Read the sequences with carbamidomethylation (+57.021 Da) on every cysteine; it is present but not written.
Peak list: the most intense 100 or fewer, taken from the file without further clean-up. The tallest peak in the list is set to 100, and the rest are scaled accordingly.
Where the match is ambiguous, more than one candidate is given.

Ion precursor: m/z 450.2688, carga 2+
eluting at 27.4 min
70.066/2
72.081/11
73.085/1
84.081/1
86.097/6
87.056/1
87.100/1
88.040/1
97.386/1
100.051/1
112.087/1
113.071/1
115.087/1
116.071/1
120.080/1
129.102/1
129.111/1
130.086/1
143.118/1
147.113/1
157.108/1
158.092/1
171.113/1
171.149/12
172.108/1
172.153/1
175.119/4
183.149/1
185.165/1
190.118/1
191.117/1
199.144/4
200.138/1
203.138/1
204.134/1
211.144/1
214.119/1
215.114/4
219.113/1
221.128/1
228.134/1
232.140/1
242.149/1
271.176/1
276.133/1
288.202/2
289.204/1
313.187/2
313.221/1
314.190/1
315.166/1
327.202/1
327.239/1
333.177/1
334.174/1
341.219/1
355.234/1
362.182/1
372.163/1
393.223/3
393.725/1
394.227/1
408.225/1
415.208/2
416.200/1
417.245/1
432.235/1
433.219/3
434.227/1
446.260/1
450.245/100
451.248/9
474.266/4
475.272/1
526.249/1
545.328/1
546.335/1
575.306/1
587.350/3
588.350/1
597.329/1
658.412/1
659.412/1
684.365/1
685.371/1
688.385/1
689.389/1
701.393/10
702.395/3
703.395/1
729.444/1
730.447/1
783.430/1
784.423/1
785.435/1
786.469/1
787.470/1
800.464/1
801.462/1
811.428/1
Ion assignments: 175.119 (y1), 288.202 (y2), 417.245 (y3), 474.266 (y4), 587.350 (y5), 701.393 (y6), 800.464 (y7), 199.144 (b2), 313.187 (b3), 157.108 (y1-18), 158.092 (y1-17), 271.176 (y2-17), 684.365 (y6-17), 783.430 (y7-17), 171.149 (a2), 200.138 (NL-28 internal), 214.119 (VN internal), 228.134 (NL internal), 327.202 (VNL internal), 72.081 (imm(V)), 86.097 (imm(L/I)), 87.056 (imm(N)), 112.087 (imm(R-17)), 73.085 (imm(V) 13C), 87.100 (imm(L/I) 13C), 172.153 (a2 13C), 289.204 (y2 13C), 314.190 (b3 13C), 475.272 (y4 13C), 588.350 (y5 13C), 685.371 (y6-17 13C), 702.395 (y6 13C), 703.395 (y6 13C2), 801.462 (y7 13C)
Candidate: VVNLGELR
How sure: 99%
PTMs: none
Elemental formula: C39H70N12O12
Precursor neutral mass: 898.523 Da
Likely also present: LGALVIEGK/2 at m/z 450.28, with 147.113 (y1), 171.113 (b2), 204.134 (y2), 242.149 (b3), 333.177 (y3), 355.234 (b4), 446.260 (y4), 545.328 (y5), 658.412 (y6), 786.469 (y8)

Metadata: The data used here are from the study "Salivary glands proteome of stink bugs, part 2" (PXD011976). The sample was taken from Nezara viridula. Salivary glands from four mature females dissected, crushed and sonicated in extraction buffer; reduced, alkylated, cleaned up with a 2D Clean-Up Kit, digested in solution with trypsin; LC-MS/MS on Q Exactive Plus, positive ion mode. Experimental condition: material: salivary glands; sex and stage: mature female; extract: soluble protein extract, trypsin digest. The protein sample was treated with trypsin for digestion. For these measurements the instrument was Q Exactive Plus.